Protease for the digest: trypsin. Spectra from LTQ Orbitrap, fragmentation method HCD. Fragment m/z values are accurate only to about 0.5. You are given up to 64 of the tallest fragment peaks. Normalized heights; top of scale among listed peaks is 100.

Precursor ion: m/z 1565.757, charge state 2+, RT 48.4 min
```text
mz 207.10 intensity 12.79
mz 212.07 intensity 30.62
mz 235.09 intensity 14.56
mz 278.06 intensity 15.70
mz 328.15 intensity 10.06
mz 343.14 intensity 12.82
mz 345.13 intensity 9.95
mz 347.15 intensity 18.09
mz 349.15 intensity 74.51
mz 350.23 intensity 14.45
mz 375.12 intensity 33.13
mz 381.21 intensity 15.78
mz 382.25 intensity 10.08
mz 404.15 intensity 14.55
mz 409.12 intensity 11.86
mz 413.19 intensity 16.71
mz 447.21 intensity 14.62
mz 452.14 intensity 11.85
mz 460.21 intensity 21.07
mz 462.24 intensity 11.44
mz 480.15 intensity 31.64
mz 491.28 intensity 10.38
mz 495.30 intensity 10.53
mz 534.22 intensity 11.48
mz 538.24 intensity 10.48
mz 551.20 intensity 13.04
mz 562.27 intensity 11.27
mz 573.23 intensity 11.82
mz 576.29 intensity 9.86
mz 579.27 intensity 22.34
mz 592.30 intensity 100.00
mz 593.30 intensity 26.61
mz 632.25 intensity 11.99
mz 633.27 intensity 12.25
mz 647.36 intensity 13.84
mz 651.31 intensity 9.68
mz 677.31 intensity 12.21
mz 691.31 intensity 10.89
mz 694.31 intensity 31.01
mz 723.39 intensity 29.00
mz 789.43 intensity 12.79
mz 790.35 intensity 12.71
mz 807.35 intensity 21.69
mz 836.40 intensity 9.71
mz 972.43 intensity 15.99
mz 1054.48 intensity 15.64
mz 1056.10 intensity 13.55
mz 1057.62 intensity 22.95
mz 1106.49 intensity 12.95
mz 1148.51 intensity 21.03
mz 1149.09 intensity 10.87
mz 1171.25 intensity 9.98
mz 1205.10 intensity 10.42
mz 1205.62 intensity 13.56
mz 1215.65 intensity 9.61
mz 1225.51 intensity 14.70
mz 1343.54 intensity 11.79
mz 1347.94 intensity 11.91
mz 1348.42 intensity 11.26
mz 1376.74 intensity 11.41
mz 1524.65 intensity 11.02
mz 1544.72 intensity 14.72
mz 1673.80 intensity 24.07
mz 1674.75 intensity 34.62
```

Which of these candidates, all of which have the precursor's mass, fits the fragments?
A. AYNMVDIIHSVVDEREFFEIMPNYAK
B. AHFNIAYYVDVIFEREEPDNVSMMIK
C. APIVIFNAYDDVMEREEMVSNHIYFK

Candidate A.

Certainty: 0.99
Fragment matches:
207.10 → a2+
235.09 → b2+
349.15 → b3+
350.23 → b3+ M+1
381.21 → y3+
452.14 → a4+
462.24 → b4-H2O+
480.15 → b4+
495.30 → y4+
551.20 → a5+
562.27 → b5-NH3+
579.27 → b5+
592.30 → y5+
593.30 → y5+ M+1
677.31 → b6-NH3+
694.31 → b6+
723.39 → y6+
789.43 → b7-H2O+
807.35 → b7+
836.40 → y7+
1057.62 → b9+
1215.65 → a11+
1225.51 → b11-H2O+
1544.72 → y12+
1673.80 → y13+